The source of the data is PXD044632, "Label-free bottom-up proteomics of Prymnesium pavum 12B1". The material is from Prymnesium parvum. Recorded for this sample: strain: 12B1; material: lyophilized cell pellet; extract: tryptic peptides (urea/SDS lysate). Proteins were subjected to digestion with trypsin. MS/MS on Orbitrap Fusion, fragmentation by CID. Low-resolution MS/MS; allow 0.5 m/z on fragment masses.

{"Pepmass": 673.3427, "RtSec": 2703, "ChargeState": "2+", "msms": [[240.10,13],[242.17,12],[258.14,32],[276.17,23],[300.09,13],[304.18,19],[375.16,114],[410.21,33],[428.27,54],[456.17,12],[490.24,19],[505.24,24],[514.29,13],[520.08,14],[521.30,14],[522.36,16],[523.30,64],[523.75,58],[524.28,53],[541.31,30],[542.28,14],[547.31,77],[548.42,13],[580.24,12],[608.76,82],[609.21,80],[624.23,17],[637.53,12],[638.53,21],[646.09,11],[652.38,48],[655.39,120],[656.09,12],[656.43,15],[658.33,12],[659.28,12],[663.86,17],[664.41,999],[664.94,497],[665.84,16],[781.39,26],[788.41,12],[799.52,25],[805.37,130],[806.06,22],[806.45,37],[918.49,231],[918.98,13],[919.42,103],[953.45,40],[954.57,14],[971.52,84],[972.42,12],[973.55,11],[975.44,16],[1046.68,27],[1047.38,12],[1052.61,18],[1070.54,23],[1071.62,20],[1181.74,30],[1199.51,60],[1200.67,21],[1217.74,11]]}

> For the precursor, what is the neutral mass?
The calculation (m/z − 1.00728) × 2 returns 1344.671 Da.

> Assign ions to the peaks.
  664.41 p-H2O²⁺
  918.49 y8
  805.37 y7
  375.16 y3
  971.52 b9
  608.76 y11²⁺
  547.31 y5
  523.30 b5-H2O
  1199.51 b11
  523.75 y9²⁺
  428.27 b4
  652.38 b6-H2O
  953.45 b9-H2O
  410.21 b4-H2O
  258.14 y2-H2O
  541.31 b5
  1046.68 y9
  781.39 b7-H2O
  799.52 b7
  276.17 y2
  1070.54 b10
  1200.67 b11 M+1
  954.57 b9-H2O M+1
  542.28 b5 M+1
  548.42 y5 M+1
  972.42 b9 M+1

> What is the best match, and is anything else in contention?
* EGLKLEEGDVEK - near certain, 99%

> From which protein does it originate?
Histidine kinase/HSP90-like ATPase domain-containing protein (AB1Y20_016656, A0AB34ICA3), residues 602 to 613.

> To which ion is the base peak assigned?
Assignment for m/z 664.41: p-H2O²⁺, i.e. the whole peptide after loss of water.

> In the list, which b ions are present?
b4, b5, b7, b9, b10 and b11.

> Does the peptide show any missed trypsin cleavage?
After K4; 1 in total.